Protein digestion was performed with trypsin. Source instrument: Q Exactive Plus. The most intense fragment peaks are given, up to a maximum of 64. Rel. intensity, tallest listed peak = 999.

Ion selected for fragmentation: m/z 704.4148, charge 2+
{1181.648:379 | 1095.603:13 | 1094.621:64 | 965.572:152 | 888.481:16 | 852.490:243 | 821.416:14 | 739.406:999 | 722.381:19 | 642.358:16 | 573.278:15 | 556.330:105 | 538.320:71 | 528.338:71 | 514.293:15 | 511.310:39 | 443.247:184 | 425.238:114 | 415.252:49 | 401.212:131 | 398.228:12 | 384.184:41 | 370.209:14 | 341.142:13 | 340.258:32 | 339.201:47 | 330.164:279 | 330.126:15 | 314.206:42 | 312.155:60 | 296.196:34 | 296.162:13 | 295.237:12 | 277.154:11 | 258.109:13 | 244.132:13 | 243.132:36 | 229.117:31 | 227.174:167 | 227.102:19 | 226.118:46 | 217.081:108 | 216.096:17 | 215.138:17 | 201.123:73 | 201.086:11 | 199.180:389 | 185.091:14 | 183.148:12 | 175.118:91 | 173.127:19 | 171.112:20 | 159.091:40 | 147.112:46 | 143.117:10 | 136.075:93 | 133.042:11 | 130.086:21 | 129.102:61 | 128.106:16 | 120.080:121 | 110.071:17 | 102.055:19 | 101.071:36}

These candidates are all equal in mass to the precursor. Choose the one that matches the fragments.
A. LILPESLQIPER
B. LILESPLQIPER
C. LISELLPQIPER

LISELLPQIPER, labeled C.

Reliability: 99%
Fragment assignments: 101.071 = imm. Q | 102.055 = imm. E | 173.127 = int IS-CO | 175.118 = y1 | 199.180 = a2 | 201.123 = int IS | 215.138 = int EL-CO | 217.081 = int SE | 226.118 = int PQ | 227.102 = int PE | 227.174 = b2 | 243.132 = int EL | 296.196 = b3-H2O | 312.155 = int ISE-H2O | 314.206 = b3 | 330.164 = int ISE | 339.201 = int LPQ | 370.209 = y6²⁺ | 384.184 = y3-NH3 | 401.212 = y3 | 415.252 = a4 | 425.238 = b4-H2O | 443.247 = b4 | 514.293 = y4 | 528.338 = a5 | 538.320 = b5-H2O | 556.330 = b5 | 642.358 = y5 | 722.381 = y6-NH3 | 739.406 = y6 | 852.490 = y7 | 965.572 = y8 | 1094.621 = y9 | 1181.648 = y10